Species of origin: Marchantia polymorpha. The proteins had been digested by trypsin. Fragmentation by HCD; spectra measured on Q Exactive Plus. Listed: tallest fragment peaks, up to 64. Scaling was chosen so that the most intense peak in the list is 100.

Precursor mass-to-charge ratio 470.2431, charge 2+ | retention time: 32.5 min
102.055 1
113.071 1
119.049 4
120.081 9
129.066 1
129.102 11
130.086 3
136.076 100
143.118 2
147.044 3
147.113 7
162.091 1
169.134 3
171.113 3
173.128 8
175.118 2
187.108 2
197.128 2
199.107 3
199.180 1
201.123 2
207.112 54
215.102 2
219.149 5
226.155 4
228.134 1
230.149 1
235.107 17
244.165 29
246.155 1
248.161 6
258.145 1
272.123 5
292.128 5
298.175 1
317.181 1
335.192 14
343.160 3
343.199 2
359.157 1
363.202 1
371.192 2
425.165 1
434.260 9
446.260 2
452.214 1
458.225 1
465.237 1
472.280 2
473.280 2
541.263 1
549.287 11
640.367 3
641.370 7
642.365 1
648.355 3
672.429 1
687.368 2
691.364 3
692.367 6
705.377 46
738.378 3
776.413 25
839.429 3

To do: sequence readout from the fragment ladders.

Precursor at m/z 470.2431 and 2+, hence neutral mass 938.472 Da.

The y series goes from the C-terminus, and its starting value is water plus a proton (19.018):
y1 147.113: +128.095 = K
y2 248.161: +101.048 = T
y3 335.192: +87.031 = S
y4 434.260: +99.068 = V
y5 549.287: +115.027 = D
y6 648.355: +99.068 = V
y7 705.377: +57.022 = G
y8 776.413: +71.036 = A
Last y ion to MH+: 163.07 = Y

Starting from a proton (1.007), the b series reads from the N-terminus:
b2 235.107: +234.100 = a gap that could be A + Y, or F + S, or H + P
b3 292.128: +57.021 = G

Peptide match YAGVDVSTK; calc. mass 938.471 Da.

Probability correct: 0.99
Ion assignments: 129.066 = AG internal; 129.102 = y1-H2O; 130.086 = y1-NH3; 136.076 = imm(Y); 147.113 = y1; 187.108 = VS internal; 207.112 = a2; 215.102 = VD internal; 228.134 = AGV internal; 230.149 = y2-H2O; 235.107 = b2; 248.161 = y2; 272.123 = GVD internal; 292.128 = b3; 317.181 = y3-H2O; 335.192 = y3; 343.160 = AGVD internal; 371.192 = GVDV internal; 434.260 = y4; 549.287 = y5; 648.355 = y6; 687.368 = y7-H2O; 705.377 = y7; 776.413 = y8